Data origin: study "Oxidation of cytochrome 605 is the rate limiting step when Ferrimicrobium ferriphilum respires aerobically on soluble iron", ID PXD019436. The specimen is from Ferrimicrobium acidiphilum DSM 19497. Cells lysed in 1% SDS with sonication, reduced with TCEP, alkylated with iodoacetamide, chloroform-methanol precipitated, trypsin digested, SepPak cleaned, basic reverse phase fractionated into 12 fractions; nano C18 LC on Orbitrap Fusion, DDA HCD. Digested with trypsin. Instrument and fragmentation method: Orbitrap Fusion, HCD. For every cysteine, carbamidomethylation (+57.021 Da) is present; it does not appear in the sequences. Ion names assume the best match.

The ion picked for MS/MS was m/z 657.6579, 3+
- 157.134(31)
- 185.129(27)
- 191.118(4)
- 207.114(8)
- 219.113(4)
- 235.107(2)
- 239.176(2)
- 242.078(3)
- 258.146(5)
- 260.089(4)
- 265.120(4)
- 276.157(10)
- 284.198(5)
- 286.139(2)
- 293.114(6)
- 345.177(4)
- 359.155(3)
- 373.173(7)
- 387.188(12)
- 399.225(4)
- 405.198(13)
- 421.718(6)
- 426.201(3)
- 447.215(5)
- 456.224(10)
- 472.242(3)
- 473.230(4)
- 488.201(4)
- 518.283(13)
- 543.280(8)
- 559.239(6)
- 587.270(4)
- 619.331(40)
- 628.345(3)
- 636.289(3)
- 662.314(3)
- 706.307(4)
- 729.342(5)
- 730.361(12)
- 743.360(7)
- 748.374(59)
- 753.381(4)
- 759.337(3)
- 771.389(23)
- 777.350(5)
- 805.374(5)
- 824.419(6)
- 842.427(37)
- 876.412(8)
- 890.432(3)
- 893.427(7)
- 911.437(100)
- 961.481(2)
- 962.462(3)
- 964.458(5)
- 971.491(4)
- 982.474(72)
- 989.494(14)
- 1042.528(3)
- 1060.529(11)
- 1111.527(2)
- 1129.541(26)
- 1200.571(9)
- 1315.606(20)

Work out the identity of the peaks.
911.437,y(7)
982.474,y(8)
748.374,y(6)
619.331,y(5)
842.427,b(9)
157.134,a(2)
185.129,b(2)
1129.541,y(9)
771.389,b(8)
1315.606,y(11)
989.494,b(10)
405.198,y(3)
518.283,y(4)
730.361,y(6)-H2O
387.188,y(3)-H2O
1060.529,b(11)
456.224,y(7)^2
276.157,y(2)
1200.571,y(10)
207.114,internal-AY-CO
543.280,b(6)
373.173,internal-DSGI
743.360,y(13)^2
893.427,y(7)-H2O
293.114,internal-YE
824.419,b(9)-H2O
964.458,y(8)-H2O
284.198,b(3)
258.146,y(2)-H2O
447.215,y(7)-H2O^2
219.113,internal-AF
399.225,b(4)
753.381,b(8)-H2O
191.118,internal-AF-CO
260.089,internal-DSG
265.120,internal-YE-CO
971.491,b(10)-H2O
242.078,internal-DSG-H2O
1042.528,b(11)-H2O
359.155,internal-VDSG
1111.527,y(9)-H2O
286.139,internal-GID
235.107,internal-AY

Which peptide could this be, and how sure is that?
ALVDSGIDAFAYETLEEK
Est. probability: 99%

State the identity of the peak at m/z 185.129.
That peak, m/z 185.129, is b(2): the first 2 residues (AL), charge 1+.